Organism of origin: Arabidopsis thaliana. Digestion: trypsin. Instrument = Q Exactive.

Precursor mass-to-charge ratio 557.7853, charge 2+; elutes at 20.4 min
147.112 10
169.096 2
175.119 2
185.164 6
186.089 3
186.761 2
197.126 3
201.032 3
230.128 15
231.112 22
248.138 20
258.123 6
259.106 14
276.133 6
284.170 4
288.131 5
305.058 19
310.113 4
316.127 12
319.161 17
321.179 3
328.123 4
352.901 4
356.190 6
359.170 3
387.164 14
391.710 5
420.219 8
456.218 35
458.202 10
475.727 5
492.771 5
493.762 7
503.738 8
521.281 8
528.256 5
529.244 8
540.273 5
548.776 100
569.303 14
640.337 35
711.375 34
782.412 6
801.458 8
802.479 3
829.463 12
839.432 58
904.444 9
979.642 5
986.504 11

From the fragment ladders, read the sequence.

Precursor m/z 557.7853 at 2+ works out to 1113.556 Da neutral mass.

y ladder (C-terminus first), start = water + proton (19.018):
y1 147.112: +128.094 = K
y3 319.161: +172.049 = a mass that would fit D + G
y4 456.218: +137.057 = H
y5 569.303: +113.085 = L/I
y6 640.337: +71.034 = A
y7 711.375: +71.038 = A
y8 782.412: +71.037 = A
y9 839.432: +57.020 = G
y10 986.504: +147.072 = F
Remainder from the last y ion to MH+: 128.06 = Q

Reading, N- to C-terminus: QFGAAALH[gap 172.049]K (unresolved stretches are given as masses). Each L may be isoleucine.

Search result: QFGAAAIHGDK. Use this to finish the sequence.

The gap of 172.049 is GD, calculated 172.048.
Peptide mass: 1113.557 Da (calculated).

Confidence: 99%
Labelled peaks: 147.112 [y1 +K]; 319.161 [y3 +GD]; 456.218 [y4 +H]; 569.303 [y5 +I]; 640.337 [y6 +A]; 711.375 [y7 +A]; 356.190 [y7^2]; 782.412 [y8 +A]; 391.710 [y8^2]; 839.432 [y9 +G]; 420.219 [y9^2]; 986.504 [y10 +F]; 276.133 [b2 +QF]; 258.123 [b2-18]; 259.106 [b2-17]; 316.127 [b3-17]; 387.164 [b4-17]; 458.202 [b5-17]; 528.256 [b6-18]; 529.244 [b6-17]; 475.727 [b10-18^2]; 248.138 [a2]; 548.776 [p-18^2]; 310.113 [internal HGD]